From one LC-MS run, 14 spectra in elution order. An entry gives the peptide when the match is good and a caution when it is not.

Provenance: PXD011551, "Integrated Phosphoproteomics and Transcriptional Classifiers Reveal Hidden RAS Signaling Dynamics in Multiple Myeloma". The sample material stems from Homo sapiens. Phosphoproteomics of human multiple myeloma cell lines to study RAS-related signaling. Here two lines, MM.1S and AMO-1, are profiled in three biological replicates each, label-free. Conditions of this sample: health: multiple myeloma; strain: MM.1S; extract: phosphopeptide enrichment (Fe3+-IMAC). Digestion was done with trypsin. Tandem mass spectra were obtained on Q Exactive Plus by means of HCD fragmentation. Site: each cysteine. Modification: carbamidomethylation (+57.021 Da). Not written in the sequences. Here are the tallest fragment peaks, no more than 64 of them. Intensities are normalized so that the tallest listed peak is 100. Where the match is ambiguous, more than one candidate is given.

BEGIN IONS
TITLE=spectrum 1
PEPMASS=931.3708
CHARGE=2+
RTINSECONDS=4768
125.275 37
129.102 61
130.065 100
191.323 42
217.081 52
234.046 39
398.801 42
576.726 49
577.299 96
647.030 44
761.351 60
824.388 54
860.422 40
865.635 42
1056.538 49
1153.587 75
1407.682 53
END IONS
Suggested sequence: SEASS[Phospho]S[Phospho]PPVVTSSSHSR [35%]; alternatively SEAS[Phospho]SS[Phospho]PPVVTSSSHSR [25%]; alternatively SEAS[Phospho]S[Phospho]SPPVVTSSSHSR [20%]; alternatively S[Phospho]EASSS[Phospho]PPVVTSSSHSR [5%]
Positional isomers that this scan does not fully resolve.
Assignments (top candidate): {"761.35": "y7", "860.42": "y8", "1056.54": "y10", "1153.59": "y11", "577.30": "y11^2", "217.08": "b2"}

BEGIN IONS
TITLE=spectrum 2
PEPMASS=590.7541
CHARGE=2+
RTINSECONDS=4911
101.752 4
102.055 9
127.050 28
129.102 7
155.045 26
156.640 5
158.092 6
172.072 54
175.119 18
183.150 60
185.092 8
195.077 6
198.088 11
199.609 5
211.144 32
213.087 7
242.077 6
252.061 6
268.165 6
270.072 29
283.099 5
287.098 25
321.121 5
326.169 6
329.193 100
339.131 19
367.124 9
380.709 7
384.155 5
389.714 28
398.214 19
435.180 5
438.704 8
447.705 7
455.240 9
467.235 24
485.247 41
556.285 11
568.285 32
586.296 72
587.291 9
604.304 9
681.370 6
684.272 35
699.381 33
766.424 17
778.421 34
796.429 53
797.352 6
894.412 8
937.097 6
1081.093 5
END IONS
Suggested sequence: GNDPLTSS[Phospho]PGR [98%]
Assignments: {"175.12": "y1", "329.19": "y3", "684.27": "y6", "797.35": "y7", "894.41": "y8", "447.71": "y8^2", "172.07": "b2", "287.10": "b3", "384.16": "b4", "158.09": "y1-17", "398.21": "y4-98", "485.25": "y5-98", "586.30": "y6-98", "699.38": "y7-98", "796.43": "y8-98", "438.70": "y8-18^2", "155.05": "b2-17", "270.07": "b3-17", "367.12": "b4-17", "183.15": "int PL-28", "185.09": "int DP-28", "211.14": "int PL", "213.09": "int DP", "326.17": "int DPL"}

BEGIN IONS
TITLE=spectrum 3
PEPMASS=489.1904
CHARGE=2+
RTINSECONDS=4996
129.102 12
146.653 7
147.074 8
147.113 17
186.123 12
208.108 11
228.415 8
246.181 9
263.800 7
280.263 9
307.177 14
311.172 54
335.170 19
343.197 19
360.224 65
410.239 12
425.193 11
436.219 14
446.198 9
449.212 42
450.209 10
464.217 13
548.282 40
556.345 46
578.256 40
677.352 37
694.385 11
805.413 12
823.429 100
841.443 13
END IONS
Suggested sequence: SS[Phospho]S[Phospho]PVNVK [50%]; alternatively S[Phospho]SS[Phospho]PVNVK [35%]; alternatively S[Phospho]S[Phospho]SPVNVK [10%]
Positional isomers that this scan does not fully resolve.
Assignments (top candidate): {"147.11": "y1", "246.18": "y2", "360.22": "y3", "556.35": "y5", "129.10": "y1-18", "343.20": "y3-17", "311.17": "int PVN", "410.24": "int PVNV"}

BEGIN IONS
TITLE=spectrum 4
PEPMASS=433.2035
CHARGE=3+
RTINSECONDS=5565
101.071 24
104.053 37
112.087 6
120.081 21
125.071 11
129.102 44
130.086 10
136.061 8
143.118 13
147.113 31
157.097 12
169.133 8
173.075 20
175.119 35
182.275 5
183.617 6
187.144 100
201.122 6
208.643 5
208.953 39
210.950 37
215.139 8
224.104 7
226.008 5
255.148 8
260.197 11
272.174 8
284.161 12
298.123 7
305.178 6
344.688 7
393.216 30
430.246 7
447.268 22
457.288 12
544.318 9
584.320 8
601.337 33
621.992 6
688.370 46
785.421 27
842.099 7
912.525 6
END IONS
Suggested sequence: TLS[Phospho]MPSGPSGKR [90%]; alternatively T[Phospho]LSMPSGPSGKR [10%]
Positional isomers that this scan does not fully resolve.
Assignments (top candidate): {"175.12": "y1", "447.27": "y4", "544.32": "y5", "601.34": "y6", "688.37": "y7", "344.69": "y7^2", "785.42": "y8", "393.22": "y8^2", "215.14": "b2", "430.25": "y4-17", "584.32": "y6-17", "284.16": "b3-98", "187.14": "a2", "104.05": "M immonium", "112.09": "R-17 immonium"}

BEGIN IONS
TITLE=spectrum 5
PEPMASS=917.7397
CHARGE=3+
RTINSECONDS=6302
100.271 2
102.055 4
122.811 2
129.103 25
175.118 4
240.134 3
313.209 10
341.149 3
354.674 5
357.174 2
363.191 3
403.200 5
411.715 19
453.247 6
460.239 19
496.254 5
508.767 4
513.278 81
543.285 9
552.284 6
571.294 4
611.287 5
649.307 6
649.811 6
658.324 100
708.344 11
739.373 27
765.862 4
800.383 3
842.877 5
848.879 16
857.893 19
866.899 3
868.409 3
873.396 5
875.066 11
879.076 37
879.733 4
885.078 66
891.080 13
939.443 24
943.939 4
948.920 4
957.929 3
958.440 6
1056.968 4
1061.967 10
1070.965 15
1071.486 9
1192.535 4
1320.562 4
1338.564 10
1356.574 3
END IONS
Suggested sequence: RREEGPPPPSPDGASS[Phospho]DAEPEPPSGR [85%]; alternatively RREEGPPPPSPDGAS[Phospho]SDAEPEPPSGR [15%]
Positional isomers that this scan does not fully resolve.
Assignments (top candidate): {"175.12": "y1", "513.28": "y5", "739.37": "y7", "868.41": "y8", "939.44": "y9", "313.21": "b2", "571.29": "b4", "363.19": "b6^2", "411.72": "b7^2", "460.24": "b8^2", "508.77": "b9^2", "552.28": "b10^2", "658.32": "b12^2", "765.86": "b15^2", "496.25": "y5-17", "611.29": "b5-17", "708.34": "b6-17", "354.67": "b6-17^2", "403.20": "b7-17^2", "543.29": "b10-18^2", "649.81": "b12-17^2", "800.38": "b16-98^2", "857.89": "b17-98^2", "957.93": "b19-98^2", "885.08": "precursor-98^3", "102.06": "E immonium", "958.44": "b19-98^2 iso1"}

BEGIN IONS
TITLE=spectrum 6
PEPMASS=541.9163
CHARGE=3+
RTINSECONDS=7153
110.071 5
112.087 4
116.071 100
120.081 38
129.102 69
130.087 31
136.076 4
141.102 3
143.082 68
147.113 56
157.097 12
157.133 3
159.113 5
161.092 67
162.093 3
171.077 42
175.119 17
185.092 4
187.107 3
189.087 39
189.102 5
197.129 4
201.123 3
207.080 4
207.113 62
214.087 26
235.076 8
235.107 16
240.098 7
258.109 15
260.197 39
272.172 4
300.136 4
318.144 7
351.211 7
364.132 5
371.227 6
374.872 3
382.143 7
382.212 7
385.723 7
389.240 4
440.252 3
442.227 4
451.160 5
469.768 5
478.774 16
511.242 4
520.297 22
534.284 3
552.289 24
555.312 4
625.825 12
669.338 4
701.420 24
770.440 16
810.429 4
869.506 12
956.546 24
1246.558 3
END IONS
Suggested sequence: STSFM[Oxidation]SVS[Phospho]PSKEIK [99%]
Assignments: {"147.11": "y1", "260.20": "y2", "389.24": "y3", "701.42": "y6", "351.21": "y6^2", "189.09": "b2", "129.10": "y1-18", "130.09": "y1-17", "371.23": "y3-18", "770.44": "y7-98", "385.72": "y7-98^2", "869.51": "y8-98", "956.55": "y9-98", "478.77": "y9-98^2", "552.29": "y10-98^2", "625.83": "y11-98^2", "669.34": "y12-98^2", "171.08": "b2-18", "258.11": "b3-18", "161.09": "a2", "157.10": "int PS-28", "159.11": "int SV-28", "185.09": "int PS", "187.11": "int SV", "207.08": "int M[Oxidation]S-28", "207.11": "int SF-28", "235.08": "int M[Oxidation]S", "235.11": "int SF", "364.13": "int SFM[Oxidation]-18", "382.14": "int SFM[Oxidation]", "442.23": "int PSKE", "451.16": "int SVS[Phospho]P", "555.31": "int PSKEI", "120.08": "F immonium"}

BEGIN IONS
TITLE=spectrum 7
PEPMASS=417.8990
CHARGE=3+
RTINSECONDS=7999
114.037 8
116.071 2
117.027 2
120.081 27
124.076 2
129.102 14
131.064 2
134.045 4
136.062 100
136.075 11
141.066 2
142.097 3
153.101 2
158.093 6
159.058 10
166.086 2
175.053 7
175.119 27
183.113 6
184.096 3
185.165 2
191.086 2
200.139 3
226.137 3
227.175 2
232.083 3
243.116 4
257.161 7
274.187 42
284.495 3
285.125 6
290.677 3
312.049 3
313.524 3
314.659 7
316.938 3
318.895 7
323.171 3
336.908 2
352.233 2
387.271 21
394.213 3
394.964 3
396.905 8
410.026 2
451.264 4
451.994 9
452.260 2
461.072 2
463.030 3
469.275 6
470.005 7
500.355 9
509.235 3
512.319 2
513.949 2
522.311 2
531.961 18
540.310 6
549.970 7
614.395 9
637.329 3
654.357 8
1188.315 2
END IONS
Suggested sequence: KAISS[Phospho]ANLLVR [50%]; alternatively KAIS[Phospho]SANLLVR [45%]
Positional isomers that this scan does not fully resolve.
Assignments (top candidate): {"175.12": "y1", "274.19": "y2", "387.27": "y3", "500.36": "y4", "614.40": "y5", "200.14": "b2", "158.09": "y1-17", "257.16": "y2-17", "183.11": "b2-17", "469.28": "b5-98", "540.31": "b6-98", "654.36": "b7-98"}

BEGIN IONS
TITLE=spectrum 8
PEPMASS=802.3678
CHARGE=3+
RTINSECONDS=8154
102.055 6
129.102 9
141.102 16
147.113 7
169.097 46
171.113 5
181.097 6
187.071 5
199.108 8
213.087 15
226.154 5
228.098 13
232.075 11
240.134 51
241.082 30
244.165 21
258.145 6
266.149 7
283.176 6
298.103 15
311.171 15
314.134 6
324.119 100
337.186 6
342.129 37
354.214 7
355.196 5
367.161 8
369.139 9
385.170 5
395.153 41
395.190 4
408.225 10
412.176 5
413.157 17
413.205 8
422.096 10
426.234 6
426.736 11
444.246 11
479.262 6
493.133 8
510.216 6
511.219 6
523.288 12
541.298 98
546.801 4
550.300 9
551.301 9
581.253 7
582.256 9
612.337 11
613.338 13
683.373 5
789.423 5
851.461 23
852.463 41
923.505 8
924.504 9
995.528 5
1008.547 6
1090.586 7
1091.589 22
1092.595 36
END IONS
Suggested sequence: ACS[Phospho]PTSGSPTAGTAATAEHVVQPK [50%]; alternatively ACSPTSGS[Phospho]PTAGTAATAEHVVQPK [15%]; alternatively ACSPT[Phospho]SGSPTAGTAATAEHVVQPK [10%]; alternatively ACSPTS[Phospho]GSPTAGTAATAEHVVQPK [5%]
Positional isomers that this scan does not fully resolve.
Assignments (top candidate): {"147.11": "y1", "244.17": "y2", "354.21": "y6^2", "1008.55": "y9", "789.42": "y16^2", "232.08": "b2", "129.10": "y1-18", "226.15": "y2-18", "355.20": "y3-17", "102.06": "E immonium"}

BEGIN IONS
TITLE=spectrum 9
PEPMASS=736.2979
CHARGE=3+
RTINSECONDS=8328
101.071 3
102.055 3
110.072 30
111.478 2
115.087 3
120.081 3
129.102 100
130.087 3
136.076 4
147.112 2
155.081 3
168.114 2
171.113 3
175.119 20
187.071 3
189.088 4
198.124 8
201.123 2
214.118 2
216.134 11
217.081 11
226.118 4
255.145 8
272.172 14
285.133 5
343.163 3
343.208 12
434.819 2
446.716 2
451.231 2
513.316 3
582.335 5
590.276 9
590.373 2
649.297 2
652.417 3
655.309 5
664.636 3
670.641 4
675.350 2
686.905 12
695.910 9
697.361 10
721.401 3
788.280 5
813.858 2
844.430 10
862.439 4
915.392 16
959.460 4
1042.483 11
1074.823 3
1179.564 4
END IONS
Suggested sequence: SKGESDDFHM[Oxidation]DFDS[Phospho]AVAPR [99%]
Assignments: {"175.12": "y1", "272.17": "y2", "343.21": "y3", "513.32": "y5", "216.13": "b2", "582.34": "y6-98", "697.36": "y7-98", "844.43": "y8-98", "959.46": "y9-98", "198.12": "b2-18", "255.15": "b3-18", "102.06": "E immonium", "110.07": "H immonium", "120.08": "F immonium"}

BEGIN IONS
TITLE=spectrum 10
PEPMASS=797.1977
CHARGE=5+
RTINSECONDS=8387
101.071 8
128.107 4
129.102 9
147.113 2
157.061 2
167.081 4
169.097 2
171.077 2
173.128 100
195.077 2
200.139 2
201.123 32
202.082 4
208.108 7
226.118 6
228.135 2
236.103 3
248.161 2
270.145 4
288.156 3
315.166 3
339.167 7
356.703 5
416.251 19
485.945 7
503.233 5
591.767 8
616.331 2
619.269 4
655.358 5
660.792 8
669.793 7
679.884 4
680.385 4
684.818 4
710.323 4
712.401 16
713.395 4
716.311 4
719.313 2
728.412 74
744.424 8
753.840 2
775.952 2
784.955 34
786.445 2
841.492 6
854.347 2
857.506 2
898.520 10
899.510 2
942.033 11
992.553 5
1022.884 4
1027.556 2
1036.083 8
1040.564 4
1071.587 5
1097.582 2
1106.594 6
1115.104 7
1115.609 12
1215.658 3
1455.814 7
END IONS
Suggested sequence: TVSS[Phospho]PPTS[Phospho]PRPGSAATVSASTSNIIPPRHQKPAGAPATK [35%]; alternatively TVSSPPTS[Phospho]PRPGS[Phospho]AATVSASTSNIIPPRHQKPAGAPATK [10%]; alternatively TVSS[Phospho]PPTSPRPGS[Phospho]AATVSASTSNIIPPRHQKPAGAPATK [10%]; alternatively TVSSPPTS[Phospho]PRPGSAAT[Phospho]VSASTSNIIPPRHQKPAGAPATK [5%]
Positional isomers that this scan does not fully resolve.
Assignments (top candidate): {"147.11": "y1", "248.16": "y2", "416.25": "y4", "712.40": "y8", "356.70": "y8^2", "679.88": "y13^2", "1455.81": "y14", "728.41": "y14^2", "485.95": "y14^3", "784.96": "y15^2", "841.49": "y16^2", "898.52": "y17^2", "942.03": "y18^2", "992.55": "y19^2", "1036.08": "y20^2", "1071.59": "y21^2", "1115.10": "y22^2", "201.12": "b2", "288.16": "b3", "129.10": "y1-18", "775.95": "y15-18^2", "1027.56": "y20-17^2", "1106.59": "y22-17^2", "270.15": "b3-18", "173.13": "a2", "169.10": "int PA", "200.14": "int NI-28", "202.08": "int SN", "226.12": "int PAG", "228.14": "int NI", "315.17": "int SNI", "616.33": "int PPRHQ", "716.31": "int PPTS[Phospho]PR", "744.42": "int PPRHQK", "101.07": "Q immonium", "680.39": "y13^2 iso1", "1115.61": "y22^2 iso1"}

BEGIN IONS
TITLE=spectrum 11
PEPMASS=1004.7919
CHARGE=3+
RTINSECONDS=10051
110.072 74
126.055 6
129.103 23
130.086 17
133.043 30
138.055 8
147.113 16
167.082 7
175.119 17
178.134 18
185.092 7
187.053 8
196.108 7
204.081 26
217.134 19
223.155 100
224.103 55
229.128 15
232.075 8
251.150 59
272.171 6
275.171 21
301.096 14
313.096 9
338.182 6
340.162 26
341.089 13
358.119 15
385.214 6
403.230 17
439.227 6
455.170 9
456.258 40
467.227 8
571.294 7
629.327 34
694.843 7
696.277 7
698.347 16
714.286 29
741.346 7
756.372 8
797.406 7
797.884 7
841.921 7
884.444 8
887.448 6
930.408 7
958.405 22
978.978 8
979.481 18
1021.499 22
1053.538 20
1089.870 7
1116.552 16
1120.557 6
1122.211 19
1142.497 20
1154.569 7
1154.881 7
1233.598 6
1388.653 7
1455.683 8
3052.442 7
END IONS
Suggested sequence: HISESCPFPSPGGQLAEVHSVS[Phospho]PEQGAK [98%]
Assignments: {"147.11": "y1", "275.17": "y3", "403.23": "y4", "629.33": "y6", "251.15": "b2", "338.18": "b3", "467.23": "b4", "714.29": "b6", "958.41": "b8", "1142.50": "b10", "129.10": "y1-18", "130.09": "y1-17", "698.35": "y7-98", "884.44": "y9-98", "1021.50": "y10-98", "696.28": "b6-18", "223.16": "a2", "439.23": "a4", "930.41": "a8", "167.08": "int PS-18", "185.09": "int PS", "340.16": "int PGGQ", "110.07": "H immonium", "133.04": "C(cam) immonium"}

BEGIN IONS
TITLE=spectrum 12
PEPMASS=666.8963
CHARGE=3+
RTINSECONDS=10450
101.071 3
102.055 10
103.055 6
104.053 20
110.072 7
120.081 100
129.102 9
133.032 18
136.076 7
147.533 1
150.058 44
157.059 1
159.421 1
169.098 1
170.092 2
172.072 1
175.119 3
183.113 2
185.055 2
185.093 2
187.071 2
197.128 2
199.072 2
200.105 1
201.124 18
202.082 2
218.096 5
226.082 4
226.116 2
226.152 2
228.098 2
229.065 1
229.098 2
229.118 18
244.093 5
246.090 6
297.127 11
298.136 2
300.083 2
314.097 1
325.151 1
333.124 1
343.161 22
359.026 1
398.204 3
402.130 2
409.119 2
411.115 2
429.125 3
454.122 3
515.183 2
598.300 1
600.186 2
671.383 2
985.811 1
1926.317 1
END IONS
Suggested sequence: VENMSSNQDGNDS[Phospho]DEFM [45%]; alternatively VENMSS[Phospho]NQDGNDSDEFM [25%]; alternatively VENMS[Phospho]SNQDGNDSDEFM [20%]
Positional isomers that this scan does not fully resolve.
Assignments (top candidate): {"150.06": "y1", "297.13": "y2", "229.12": "b2", "343.16": "b3", "325.15": "b3-18", "201.12": "a2", "172.07": "int GN", "202.08": "int SN", "218.10": "int NM-28", "226.08": "int EN-18", "244.09": "int EN", "246.09": "int NM", "333.12": "int NMS", "101.07": "Q immonium", "102.06": "E immonium", "104.05": "M immonium", "120.08": "F immonium"}

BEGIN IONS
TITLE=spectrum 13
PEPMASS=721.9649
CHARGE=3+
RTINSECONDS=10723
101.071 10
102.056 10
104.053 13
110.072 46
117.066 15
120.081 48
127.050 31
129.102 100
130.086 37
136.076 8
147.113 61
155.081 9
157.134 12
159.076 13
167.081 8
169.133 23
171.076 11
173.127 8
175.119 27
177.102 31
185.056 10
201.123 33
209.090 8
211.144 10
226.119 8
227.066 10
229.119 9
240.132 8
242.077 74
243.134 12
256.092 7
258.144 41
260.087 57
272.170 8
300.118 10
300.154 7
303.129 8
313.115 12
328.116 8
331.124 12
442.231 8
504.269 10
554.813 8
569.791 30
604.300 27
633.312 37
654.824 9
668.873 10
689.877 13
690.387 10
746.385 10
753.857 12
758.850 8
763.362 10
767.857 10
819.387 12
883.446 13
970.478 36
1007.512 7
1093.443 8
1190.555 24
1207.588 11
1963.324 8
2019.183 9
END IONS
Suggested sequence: GSDALS[Phospho]ETSS[Phospho]VSHIEDLEK [50%]; alternatively GSDALSETS[Phospho]S[Phospho]VSHIEDLEK [25%]; alternatively GSDALSET[Phospho]SS[Phospho]VSHIEDLEK [15%]
Positional isomers that this scan does not fully resolve.
Assignments (top candidate): {"147.11": "y1", "504.27": "y4", "633.31": "y5", "746.39": "y6", "883.45": "y7", "442.23": "y7^2", "970.48": "y8", "260.09": "b3", "331.12": "b4", "129.10": "y1-18", "130.09": "y1-17", "258.14": "y2-18", "569.79": "y10-98^2", "127.05": "b2-18", "242.08": "b3-18", "313.12": "b4-18", "117.07": "a2", "303.13": "a4", "201.12": "int DL-28", "229.12": "int DL", "243.13": "int IE", "300.15": "int DAL", "102.06": "E immonium", "110.07": "H immonium"}

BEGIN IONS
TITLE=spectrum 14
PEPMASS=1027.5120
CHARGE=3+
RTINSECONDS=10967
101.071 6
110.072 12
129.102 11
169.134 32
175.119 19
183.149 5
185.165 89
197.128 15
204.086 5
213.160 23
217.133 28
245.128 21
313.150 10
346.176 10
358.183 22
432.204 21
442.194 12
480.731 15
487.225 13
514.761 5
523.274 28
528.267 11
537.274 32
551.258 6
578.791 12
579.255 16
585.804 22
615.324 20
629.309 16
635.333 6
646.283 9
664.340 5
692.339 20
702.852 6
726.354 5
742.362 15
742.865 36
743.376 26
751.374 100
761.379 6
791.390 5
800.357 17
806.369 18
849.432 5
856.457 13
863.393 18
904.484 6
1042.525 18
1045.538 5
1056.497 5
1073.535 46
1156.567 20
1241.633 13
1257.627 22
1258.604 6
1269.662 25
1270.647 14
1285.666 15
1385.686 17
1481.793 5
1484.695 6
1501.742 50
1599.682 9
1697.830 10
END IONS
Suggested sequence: VIPSQEHLNGPLPVPFTNGEIQKENS[Phospho]R [99%]
Assignments: {"175.12": "y1", "1599.68": "y13", "800.36": "y13^2", "213.16": "b2", "791.39": "b7", "904.48": "b8", "1285.67": "b12", "1481.79": "b14", "358.18": "y3-98", "487.23": "y4-98", "615.32": "y5-98", "743.38": "y6-98", "856.46": "y7-98", "1042.53": "y9-98", "1156.57": "y10-98", "578.79": "y10-98^2", "1257.63": "y11-98", "629.31": "y11-98^2", "702.85": "y12-98^2", "1501.74": "y13-98", "751.37": "y13-98^2", "1697.83": "y15-98", "849.43": "y15-98^2", "1385.69": "y25-98^2", "185.17": "a2", "169.13": "int PV-28", "197.13": "int PV", "217.13": "int PF-28", "245.13": "int PF", "313.15": "int PSQ", "346.18": "int PFT", "442.19": "int PSQE", "646.28": "int PFTNGE", "101.07": "Q immonium", "110.07": "H immonium"}